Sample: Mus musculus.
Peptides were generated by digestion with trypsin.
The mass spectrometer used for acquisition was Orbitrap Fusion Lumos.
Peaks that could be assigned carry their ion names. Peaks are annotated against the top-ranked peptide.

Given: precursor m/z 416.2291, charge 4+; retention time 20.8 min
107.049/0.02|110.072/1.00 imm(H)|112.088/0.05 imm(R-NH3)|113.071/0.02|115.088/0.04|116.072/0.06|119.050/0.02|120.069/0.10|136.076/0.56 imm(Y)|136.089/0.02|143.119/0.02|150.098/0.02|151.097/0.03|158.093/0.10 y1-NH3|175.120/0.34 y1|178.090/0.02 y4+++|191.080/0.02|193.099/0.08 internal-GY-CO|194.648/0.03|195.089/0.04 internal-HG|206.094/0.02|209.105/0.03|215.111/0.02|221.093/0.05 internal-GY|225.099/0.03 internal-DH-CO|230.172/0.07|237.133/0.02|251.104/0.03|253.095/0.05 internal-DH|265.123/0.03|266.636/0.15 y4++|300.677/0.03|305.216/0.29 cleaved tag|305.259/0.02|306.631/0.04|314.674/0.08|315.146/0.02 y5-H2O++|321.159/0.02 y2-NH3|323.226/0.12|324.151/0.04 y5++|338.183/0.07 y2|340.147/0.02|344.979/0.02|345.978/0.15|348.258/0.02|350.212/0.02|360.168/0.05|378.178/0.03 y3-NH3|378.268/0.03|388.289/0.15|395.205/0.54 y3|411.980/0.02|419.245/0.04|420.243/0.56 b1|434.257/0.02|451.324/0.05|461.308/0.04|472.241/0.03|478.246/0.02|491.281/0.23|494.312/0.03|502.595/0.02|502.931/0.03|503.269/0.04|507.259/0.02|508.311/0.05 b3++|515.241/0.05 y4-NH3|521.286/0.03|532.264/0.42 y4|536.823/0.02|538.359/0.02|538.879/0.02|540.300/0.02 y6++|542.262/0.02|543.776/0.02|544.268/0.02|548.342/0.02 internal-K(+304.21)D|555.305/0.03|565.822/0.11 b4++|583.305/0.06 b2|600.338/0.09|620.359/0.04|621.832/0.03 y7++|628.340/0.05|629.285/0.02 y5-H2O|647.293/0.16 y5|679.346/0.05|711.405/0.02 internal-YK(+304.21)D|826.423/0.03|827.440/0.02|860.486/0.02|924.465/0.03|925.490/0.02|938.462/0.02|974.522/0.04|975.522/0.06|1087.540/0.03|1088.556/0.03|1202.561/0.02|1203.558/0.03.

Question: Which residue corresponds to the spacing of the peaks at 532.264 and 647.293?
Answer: Observed difference: 115.029. Matching residue: aspartate (D). Residue mass: 115.027.

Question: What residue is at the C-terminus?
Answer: Arginine, symbol R.

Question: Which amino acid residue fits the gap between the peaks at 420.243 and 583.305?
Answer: Observed difference: 163.062. Matching residue: tyrosine (Y). Residue mass: 163.063.

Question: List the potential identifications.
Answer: (+304.21)-DYK(+304.21)DHGYR
Conf.: 99%